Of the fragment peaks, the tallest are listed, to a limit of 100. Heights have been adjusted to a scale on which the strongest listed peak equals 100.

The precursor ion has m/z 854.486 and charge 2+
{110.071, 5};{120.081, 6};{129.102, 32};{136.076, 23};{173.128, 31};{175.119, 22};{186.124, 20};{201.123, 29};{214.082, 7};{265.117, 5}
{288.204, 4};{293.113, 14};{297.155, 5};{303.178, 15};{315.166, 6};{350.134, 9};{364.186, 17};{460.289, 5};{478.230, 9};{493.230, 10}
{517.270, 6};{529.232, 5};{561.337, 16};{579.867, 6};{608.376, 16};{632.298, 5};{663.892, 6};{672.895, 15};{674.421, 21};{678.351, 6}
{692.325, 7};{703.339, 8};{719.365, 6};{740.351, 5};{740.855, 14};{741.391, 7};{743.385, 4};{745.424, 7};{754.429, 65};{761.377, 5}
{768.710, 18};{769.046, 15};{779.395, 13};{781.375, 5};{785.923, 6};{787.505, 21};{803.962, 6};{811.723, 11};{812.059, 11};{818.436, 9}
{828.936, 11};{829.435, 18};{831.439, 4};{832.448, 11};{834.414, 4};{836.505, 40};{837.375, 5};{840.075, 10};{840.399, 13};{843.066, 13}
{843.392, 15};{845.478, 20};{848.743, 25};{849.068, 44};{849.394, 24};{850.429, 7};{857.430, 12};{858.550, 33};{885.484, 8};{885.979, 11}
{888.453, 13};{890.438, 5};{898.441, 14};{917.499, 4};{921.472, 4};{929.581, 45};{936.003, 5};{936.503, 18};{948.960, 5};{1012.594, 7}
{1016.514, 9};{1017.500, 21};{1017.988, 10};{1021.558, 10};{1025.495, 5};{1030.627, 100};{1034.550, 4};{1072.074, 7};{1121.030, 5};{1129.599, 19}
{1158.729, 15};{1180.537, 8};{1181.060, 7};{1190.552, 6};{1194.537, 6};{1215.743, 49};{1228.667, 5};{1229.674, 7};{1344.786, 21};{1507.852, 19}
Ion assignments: {"y10": 1030.627, "y14++": 754.429, "y12": 1215.743, "y9": 929.581, "y8": 858.550, "a2": 173.128, "b2": 201.123, "immonium Y": 136.076, "y1": 175.119, "y13": 1344.786, "y6": 674.421, "y7": 787.505, "GK internal": 186.124, "prec-H2O++": 845.478, "y14": 1507.852, "b3": 364.186, "y12++": 608.376, "y5": 561.337, "y13++": 672.895, "y11": 1158.729, "YE internal": 293.113, "b7": 779.395, "b4": 493.230, "YEGK internal": 478.230, "YEG internal": 350.134, "y14-H2O++": 745.424, "b8": 850.429, "y15++": 803.962, "y11++": 579.867, "b6": 678.351, "y13-H2O++": 663.892, "EGK internal": 315.166, "EGK-H2O internal": 297.155, "YE-CO internal": 265.117, "y4": 460.289, "b7-H2O": 761.377, "b9": 921.472, "b10": 1034.550, "y2": 288.204}
Peptide call: TVYEGKTAALLTTALR
Estimated confidence: secure, 99%
Share of listed intensity explained: 52% | Backbone bonds with an ion: 14 of 15 | From protein: Polyprenyl synthetase (Amuc_1264, B2URK4) | Residues: 177-192 | Precursor neutral mass: 1706.957 Da | Order taken from the database: T13-A14
Probable co-eluting peptide: SSGADTGLTISGGNLVLQGKADVDGAR [z=3] - y3 303.178, y5 517.270, y6 632.298, y7 703.339, y8 831.439, y9 888.453, y10 1016.514, y11 1129.599, y12 1228.667

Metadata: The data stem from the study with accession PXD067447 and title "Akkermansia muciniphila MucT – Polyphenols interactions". The sample is from Akkermansia muciniphila ATCC BAA-835. Sample conditions: strain: MucT (ATCC BAA-835); material: cells; medium: basal medium; treatment: vehicle control; time: 21 h. Digestion: trypsin. The fragmentation method was HCD, and the measurements were made on Orbitrap Exploris 480.